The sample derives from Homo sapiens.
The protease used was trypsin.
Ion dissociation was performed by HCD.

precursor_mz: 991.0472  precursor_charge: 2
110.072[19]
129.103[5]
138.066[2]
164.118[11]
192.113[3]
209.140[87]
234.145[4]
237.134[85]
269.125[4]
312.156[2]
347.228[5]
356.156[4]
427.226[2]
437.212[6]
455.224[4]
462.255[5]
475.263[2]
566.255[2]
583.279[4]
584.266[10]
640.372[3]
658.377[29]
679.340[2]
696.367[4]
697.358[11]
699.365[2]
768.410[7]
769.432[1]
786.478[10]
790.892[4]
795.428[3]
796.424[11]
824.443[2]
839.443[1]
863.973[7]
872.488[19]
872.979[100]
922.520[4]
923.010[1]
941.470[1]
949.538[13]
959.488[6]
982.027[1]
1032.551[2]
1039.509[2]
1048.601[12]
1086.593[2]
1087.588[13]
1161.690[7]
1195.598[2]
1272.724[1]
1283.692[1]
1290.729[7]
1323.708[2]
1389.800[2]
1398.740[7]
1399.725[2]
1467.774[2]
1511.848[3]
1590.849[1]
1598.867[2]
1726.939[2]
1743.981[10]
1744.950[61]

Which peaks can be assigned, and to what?
234.145 y2+ | 347.228 y3+ | 462.255 y4+ | 658.377 y6+ | 786.478 y7+ | 949.538 y8+ | 1048.601 y9+ | 1161.690 y10+ | 1290.729 y11+ | 1389.800 y12+ | 824.443 y16++ | 1744.950 y17+ | 872.979 y17++ | 922.520 y18++ | 237.134 b2+ | 1032.551 b11+ | 1195.598 b12+ | 1323.708 b13+ | 129.103 y1-H2O+ | 640.372 y6-H2O+ | 1272.724 y11-H2O+ | 1726.939 y17-H2O+ | 863.973 y17-H2O++ | 209.140 a2+ | 982.027 prec-H2O++ | 269.125 internal PGGG | 312.156 internal PVD | 356.156 internal PGGGS | 455.224 internal PGGGSV | 110.072 imm(H)

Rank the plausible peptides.
HVPGGGSVQ(deam)IVYKPVDLSK
P(correct): 0.90